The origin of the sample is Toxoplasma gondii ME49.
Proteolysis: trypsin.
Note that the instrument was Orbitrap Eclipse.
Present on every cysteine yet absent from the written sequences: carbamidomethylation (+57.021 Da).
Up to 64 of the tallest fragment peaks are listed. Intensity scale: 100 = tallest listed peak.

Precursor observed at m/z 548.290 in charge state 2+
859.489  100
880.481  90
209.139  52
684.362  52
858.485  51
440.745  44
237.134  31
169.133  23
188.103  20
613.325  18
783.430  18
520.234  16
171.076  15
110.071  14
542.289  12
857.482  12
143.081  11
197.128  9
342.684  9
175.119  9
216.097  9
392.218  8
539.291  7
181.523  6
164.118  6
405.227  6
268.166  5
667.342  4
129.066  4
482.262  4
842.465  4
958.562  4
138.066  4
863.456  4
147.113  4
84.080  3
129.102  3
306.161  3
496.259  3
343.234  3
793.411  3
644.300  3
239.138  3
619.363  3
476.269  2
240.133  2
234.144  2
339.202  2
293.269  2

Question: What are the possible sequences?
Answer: NTPVAAHVMR
Assignment confidence: high, 99%

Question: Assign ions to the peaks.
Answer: 880.481 is y8 | 209.139 is int. HV-CO | 684.362 is y6 | 440.745 is y8++ | 237.134 is int. HV | 169.133 is int. PV-CO | 188.103 is a2 | 613.325 is y5 | 783.430 is y7 | 110.071 is imm(H) | 542.289 is y4 | 143.081 is int. AA | 197.128 is int. PV | 342.684 is y6++ | 175.119 is y1 | 216.097 is b2 | 392.218 is y7++ | 539.291 is precursor-H2O++ | 405.227 is y3 | 268.166 is int. PVA | 667.342 is y6-NH3 | 482.262 is y9-H2O++ | 863.456 is y8-NH3 | 306.161 is y2 | 339.202 is int. PVAA

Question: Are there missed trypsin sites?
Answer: Zero missed sites.

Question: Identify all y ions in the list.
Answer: y1, y2, y3, y4, y5, y6, y7 and y8.

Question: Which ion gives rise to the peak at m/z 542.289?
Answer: m/z 542.289 is due to y4, that is, the last 4 residues (HVMR), charge 1+.